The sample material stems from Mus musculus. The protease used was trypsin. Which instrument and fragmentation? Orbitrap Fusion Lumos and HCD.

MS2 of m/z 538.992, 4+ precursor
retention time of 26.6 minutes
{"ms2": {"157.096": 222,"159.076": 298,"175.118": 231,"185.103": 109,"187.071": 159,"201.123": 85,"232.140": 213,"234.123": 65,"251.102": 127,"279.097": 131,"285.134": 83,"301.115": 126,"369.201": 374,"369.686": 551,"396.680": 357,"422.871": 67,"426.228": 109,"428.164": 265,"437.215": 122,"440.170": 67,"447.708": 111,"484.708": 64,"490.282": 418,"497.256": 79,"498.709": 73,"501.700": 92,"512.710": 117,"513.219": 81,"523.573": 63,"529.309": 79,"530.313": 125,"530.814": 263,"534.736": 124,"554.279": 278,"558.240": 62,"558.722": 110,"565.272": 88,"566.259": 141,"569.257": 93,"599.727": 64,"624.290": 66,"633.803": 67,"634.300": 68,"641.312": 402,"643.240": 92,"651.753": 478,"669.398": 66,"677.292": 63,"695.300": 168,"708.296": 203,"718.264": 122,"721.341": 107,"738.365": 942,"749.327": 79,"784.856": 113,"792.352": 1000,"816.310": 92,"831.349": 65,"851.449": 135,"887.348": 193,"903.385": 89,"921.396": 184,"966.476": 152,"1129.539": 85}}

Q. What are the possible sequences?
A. DANFHC[Carbamidomethyl]AAHYDLPSGQHGR
Probability correct: 99%

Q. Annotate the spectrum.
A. 175.118: y1 +R, 232.140: y2 +G, 369.201: y3 +H, 185.103: y3(2+), 497.256: y4 +Q, 554.279: y5 +G, 641.312: y6 +S, 738.365: y7 +P, 369.686: y7(2+), 851.449: y8 +L, 426.228: y8(2+), 966.476: y9 +D, 1129.539: y10 +Y, 565.272: y10(2+), 633.803: y11(2+) +H, 422.871: y11(3+), 784.856: y14(2+) +C[Carbamidomethyl]AA, 523.573: y14(3+), 569.257: y15(3+) +H, 187.071: b2 +DA, 301.115: b3 +N, 816.310: b7, 887.348: b8 +A, 512.710: b9(2+) +H, 651.753: b11(2+) +YD, 708.296: b12(2+) +L, 624.290: y6-NH3, 721.341: y7-NH3, 643.240: b11-NH3(2+), 159.076: a2, 534.736: p-NH3(4+), 251.102: int(YD-CO), 279.097: int(YD), 285.134: int(FH), 440.170: int(HC[Carbamidomethyl]AA), 634.300: y11(2+) 13C
Probable co-eluting peptide: GVEPEEFDR, 2+, precursor 539.25. Ions: 157.096: b2, 437.215: y3, 566.259: y4, 695.300: y5, 792.352: y6, 921.396: y7